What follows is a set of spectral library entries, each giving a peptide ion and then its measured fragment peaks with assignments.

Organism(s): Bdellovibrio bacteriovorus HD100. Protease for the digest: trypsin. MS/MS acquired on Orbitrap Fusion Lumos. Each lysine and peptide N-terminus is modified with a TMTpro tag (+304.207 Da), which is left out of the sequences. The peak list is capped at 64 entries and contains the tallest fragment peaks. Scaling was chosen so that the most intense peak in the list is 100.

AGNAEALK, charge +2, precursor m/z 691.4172
226.822 [79%]
230.170 [41%]
233.183 [5%]
305.214 [25%] [tag ion]
322.187 [11%]
348.255 [11%] [a1+]
369.261 [9%]
376.251 [48%] [b1+]
387.223 [7%]
388.288 [9%]
418.790 [5%]
433.272 [10%] [b2+]
451.320 [68%] [y1+]
477.007 [5%]
547.313 [37%] [b3+]
548.299 [7%]
564.404 [34%] [y2+]
590.357 [15%] [a4+]
609.921 [6%]
618.352 [33%] [b4+]
635.439 [47%] [y3+]
648.394 [6%]
659.376 [7%]
682.412 [7%] [prec-H2O++]
682.905 [21%] [prec-NH3++]
714.989 [5%]
719.400 [8%] [a5+]
745.355 [7%]
746.469 [8%] [y4-H2O+]
747.396 [67%] [b5+]
764.484 [25%] [y4+]
790.439 [7%] [a6+]
818.430 [67%] [b6+]
835.518 [15%] [y5+]
845.429 [5%]
849.869 [5%]
903.515 [5%] [a7+]
931.514 [56%] [b7+]
949.551 [13%] [y6+]
997.552 [6%]
1006.580 [34%] [y7+]
1077.622 [18%]
1106.218 [6%]
1109.660 [5%]
1152.661 [26%]
1155.808 [5%]
1208.686 [12%]
1209.685 [15%]
1220.696 [58%]
1222.695 [60%]
1223.701 [80%]
1225.709 [88%]
1226.707 [100%]
1425.589 [6%]
Probability correct: 99%

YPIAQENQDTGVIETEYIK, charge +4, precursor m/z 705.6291
136.075 [19%] [Imm-Y]
200.103 [5%] [internal AQ]
213.087 [5%] [internal ET-H2O]
226.822 [20%]
230.170 [9%]
231.097 [5%] [internal ET]
243.107 [3%] [internal NQ]
243.134 [4%] [internal IE]
249.159 [7%]
258.108 [4%] [internal QE]
283.169 [11%]
305.214 [8%] [tag ion]
323.225 [10%]
326.170 [7%]
329.144 [3%] [internal AQE]
339.712 [4%]
375.229 [8%]
388.289 [5%]
418.298 [6%]
428.235 [4%]
440.283 [5%] [a1+]
450.318 [3%]
451.320 [100%] [y1+]
468.277 [69%] [b1+]
503.781 [4%]
522.356 [10%]
538.352 [19%]
542.291 [19%]
564.404 [45%] [y2+]
582.320 [6%]
591.825 [15%]
604.362 [3%]
624.832 [8%]
648.366 [8%]
649.381 [5%]
650.422 [7%] [a3+]
651.435 [8%]
678.414 [54%] [b3+]
695.403 [3%]
708.421 [12%]
712.887 [9%]
727.467 [30%] [y3+]
749.452 [32%] [b4+]
802.402 [4%]
809.450 [3%]
849.472 [6%]
856.508 [7%] [y4+]
858.468 [4%]
862.943 [5%]
877.508 [12%] [b5+]
926.975 [3%]
957.556 [7%] [y5+]
977.539 [7%]
978.051 [11%]
979.564 [5%]
980.598 [4%]
981.081 [5%]
994.043 [3%]
1006.553 [11%] [b6+]
1029.057 [3%]
1029.556 [8%]
1086.603 [5%] [y6+]
1120.596 [3%] [b7+]
1199.685 [3%] [y7+]
Probability correct: 99%

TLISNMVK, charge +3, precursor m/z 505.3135
201.123 [2%] [internal IS]
202.082 [6%] [internal SN]
203.121 [3%]
218.095 [2%]
226.809 [2%]
226.825 [20%]
230.170 [5%]
240.097 [3%]
283.048 [2%]
299.061 [9%]
301.058 [11%]
305.214 [7%] [tag ion]
316.719 [3%]
333.120 [2%] [internal SNM]
346.974 [5%]
351.230 [4%]
361.025 [3%]
388.251 [4%]
388.288 [3%]
400.983 [8%]
406.261 [18%] [b1+]
417.034 [6%]
418.994 [21%]
419.028 [2%]
450.318 [5%]
451.319 [100%] [y1+]
461.304 [3%]
491.353 [6%] [a2+]
501.335 [3%] [b2-H2O+]
518.343 [3%]
519.345 [61%] [b2+]
541.797 [2%]
550.387 [45%] [y2+]
598.388 [4%]
604.434 [5%] [a3+]
631.426 [2%]
632.430 [34%] [b3+]
677.378 [4%]
678.880 [3%]
681.427 [7%] [y3+]
701.451 [20%] [b4-H2O+]
719.461 [18%] [b4+]
745.374 [2%]
782.434 [2%]
795.462 [1%]
805.509 [4%] [a5+]
815.495 [8%] [b5-H2O+]
832.503 [2%]
833.504 [36%] [b5+]
859.519 [13%]
865.472 [2%] [y5-NH3+]
882.497 [2%] [y5+]
897.466 [2%]
964.550 [3%] [b6+]
1192.615 [5%]
1196.606 [3%]
1198.634 [3%]
1200.635 [2%]
1202.640 [1%]
1204.648 [3%]
1206.640 [2%]
1342.049 [1%]
Probability correct: 99%